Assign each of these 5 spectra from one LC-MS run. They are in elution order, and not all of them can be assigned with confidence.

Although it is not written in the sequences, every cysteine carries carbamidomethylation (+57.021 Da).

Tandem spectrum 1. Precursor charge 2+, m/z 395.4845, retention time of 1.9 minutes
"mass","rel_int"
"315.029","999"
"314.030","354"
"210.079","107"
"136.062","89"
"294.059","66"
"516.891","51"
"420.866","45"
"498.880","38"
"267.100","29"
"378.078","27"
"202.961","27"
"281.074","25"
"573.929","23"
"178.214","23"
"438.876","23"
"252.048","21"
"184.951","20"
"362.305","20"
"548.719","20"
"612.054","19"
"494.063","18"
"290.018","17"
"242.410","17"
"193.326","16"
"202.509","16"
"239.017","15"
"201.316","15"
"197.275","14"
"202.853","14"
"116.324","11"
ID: no peptide assigned

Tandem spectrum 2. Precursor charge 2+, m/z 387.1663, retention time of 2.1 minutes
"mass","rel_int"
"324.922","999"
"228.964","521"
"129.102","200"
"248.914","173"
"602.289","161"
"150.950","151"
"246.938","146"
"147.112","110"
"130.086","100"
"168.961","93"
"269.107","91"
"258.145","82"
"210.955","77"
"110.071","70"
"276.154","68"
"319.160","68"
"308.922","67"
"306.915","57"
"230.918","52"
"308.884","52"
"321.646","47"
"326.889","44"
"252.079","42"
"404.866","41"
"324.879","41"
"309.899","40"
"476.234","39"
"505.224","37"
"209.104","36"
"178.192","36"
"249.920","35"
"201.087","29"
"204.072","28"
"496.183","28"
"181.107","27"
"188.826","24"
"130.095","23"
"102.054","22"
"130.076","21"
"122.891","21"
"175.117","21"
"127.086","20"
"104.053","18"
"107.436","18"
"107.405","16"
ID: MHADGDK - 65%
Fragment assignments: {"imm M": 104.053, "imm H": 110.071, "y1-H2O": 129.102, "y1-NH3": 130.086, "y1": 147.112, "b2": 269.107, "y3": 319.160, "y6^2": 321.646, "y5": 505.224}

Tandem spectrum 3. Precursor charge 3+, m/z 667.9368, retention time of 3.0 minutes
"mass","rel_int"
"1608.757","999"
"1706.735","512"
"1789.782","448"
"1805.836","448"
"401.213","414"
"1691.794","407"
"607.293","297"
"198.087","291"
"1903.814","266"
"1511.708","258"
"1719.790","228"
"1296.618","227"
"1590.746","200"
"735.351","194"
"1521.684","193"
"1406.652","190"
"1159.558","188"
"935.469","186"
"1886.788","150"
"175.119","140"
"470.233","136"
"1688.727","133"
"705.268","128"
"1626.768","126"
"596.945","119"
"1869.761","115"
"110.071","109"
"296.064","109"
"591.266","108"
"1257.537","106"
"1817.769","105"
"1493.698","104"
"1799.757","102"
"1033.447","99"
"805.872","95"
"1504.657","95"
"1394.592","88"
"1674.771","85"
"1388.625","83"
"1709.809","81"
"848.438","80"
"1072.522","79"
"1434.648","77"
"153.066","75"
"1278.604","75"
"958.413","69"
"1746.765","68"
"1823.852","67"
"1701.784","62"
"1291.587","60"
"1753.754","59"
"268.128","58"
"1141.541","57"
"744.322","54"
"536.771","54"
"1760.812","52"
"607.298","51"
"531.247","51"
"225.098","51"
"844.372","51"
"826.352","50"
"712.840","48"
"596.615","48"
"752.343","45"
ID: not identified

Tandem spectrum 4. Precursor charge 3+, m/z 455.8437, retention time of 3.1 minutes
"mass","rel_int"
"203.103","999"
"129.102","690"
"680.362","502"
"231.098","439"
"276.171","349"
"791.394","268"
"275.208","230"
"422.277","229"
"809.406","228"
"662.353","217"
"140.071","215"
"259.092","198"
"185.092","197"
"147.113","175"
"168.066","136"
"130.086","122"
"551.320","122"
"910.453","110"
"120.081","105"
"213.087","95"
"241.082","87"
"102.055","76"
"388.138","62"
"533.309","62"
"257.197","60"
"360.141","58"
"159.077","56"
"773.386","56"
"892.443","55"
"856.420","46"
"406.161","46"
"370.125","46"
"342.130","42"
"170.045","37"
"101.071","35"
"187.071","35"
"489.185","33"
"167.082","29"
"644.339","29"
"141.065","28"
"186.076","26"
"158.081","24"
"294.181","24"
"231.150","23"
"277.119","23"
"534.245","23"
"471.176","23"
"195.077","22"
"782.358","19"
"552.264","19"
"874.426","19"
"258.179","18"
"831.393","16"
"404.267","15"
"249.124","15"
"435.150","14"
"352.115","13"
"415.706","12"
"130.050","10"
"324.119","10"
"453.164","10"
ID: no reliable match

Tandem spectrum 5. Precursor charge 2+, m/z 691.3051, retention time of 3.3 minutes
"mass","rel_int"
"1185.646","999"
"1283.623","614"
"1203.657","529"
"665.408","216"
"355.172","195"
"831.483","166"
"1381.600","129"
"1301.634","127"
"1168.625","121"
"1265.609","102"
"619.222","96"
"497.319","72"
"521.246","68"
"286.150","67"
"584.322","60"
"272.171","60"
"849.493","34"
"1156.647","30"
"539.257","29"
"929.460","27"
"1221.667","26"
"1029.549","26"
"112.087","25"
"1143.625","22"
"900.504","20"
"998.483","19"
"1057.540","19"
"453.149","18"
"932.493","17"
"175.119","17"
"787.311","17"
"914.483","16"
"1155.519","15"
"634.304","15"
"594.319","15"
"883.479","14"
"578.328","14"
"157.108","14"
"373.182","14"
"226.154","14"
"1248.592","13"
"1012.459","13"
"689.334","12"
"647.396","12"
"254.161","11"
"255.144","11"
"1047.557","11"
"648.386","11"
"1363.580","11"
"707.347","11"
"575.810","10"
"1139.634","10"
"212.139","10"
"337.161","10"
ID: no reliable match

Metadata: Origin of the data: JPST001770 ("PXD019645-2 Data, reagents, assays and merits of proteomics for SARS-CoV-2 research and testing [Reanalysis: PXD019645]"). Protease for the digest: trypsin. For these measurements the instrument was Orbitrap Fusion Lumos.